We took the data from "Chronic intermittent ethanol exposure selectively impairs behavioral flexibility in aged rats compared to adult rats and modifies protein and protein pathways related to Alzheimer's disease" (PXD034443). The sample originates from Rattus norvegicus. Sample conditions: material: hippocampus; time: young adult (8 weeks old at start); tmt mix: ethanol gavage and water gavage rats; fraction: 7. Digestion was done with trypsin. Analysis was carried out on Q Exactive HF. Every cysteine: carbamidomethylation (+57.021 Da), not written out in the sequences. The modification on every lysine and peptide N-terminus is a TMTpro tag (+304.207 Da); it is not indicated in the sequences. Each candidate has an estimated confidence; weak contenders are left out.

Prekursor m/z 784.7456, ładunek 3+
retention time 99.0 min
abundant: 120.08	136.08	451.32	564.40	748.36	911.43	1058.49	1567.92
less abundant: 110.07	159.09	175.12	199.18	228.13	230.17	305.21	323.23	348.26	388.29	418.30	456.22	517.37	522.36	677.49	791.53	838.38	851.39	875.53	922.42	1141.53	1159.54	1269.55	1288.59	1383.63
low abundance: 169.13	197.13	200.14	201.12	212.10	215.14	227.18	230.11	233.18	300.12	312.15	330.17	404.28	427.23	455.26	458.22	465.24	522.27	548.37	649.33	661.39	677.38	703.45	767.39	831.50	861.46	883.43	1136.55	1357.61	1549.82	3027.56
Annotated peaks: [(120.08, "imm F"), (136.08, "imm Y"), (199.18, "int LI-28"), (200.14, "int LN-28"), (227.18, "int LI"), (228.13, "int LN"), (305.21, "intact tag"), (451.32, "y1"), (465.24, "b1"), (522.27, "b2"), (564.40, "y2"), (677.49, "y3"), (748.36, "b4"), (791.53, "y4"), (883.43, "a5"), (911.43, "b5"), (1058.49, "b6"), (1141.53, "b7-18"), (1159.54, "b7"), (1288.59, "b8")]
Peptide call: CGPEYFTECLNLIK - 0.99
Chemical formula: C93[13C]14H168N20[15N]4O30S2
Monoisotopic mass: 2351.2151 Da
Mass error: -0.0 ppm
Matched intensity: 54%
Observed mass: 2351.215 Da
Residues the ladder does not order: P3-E4, C9-L10